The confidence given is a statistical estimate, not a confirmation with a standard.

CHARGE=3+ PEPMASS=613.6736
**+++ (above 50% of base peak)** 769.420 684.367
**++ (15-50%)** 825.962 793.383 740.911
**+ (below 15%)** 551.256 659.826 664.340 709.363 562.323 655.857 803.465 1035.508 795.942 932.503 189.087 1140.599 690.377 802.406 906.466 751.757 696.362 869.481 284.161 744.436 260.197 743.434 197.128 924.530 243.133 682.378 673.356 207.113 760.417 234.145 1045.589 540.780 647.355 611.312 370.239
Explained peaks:
260.197: y2+
924.530: y7+
1140.599: y9+
655.857: y11++
684.367: y12++
740.911: y13++
769.420: y14++
825.962: y15++
869.481: y16++
189.087: b2+
760.417: y14-H2O++
284.161: b3-H2O+
243.133: EL internal
Peptide candidates:
1. TSIGLGGLTDELREHLK (99%)
Molecular formula: C79H135N23O27; Precursor mass error: +5.0 ppm; Matched intensity: 53%; Organism: Homo sapiens; Measured neutral mass: 1837.999 Da; Stretches of unproven order: G7-L8, T9-D10, E11-H15, L16-K17

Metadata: The material is from Homo sapiens. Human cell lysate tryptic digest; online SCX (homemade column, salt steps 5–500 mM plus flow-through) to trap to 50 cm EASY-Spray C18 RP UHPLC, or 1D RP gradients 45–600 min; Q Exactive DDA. Recorded for this sample: run type: fraction series; material: cell lysate tryptic digest; method: 2D SCX-RP UHPLC-MS/MS, long gradients; fraction: SCX 100 mM salt step. Fragment ions were generated by HCD.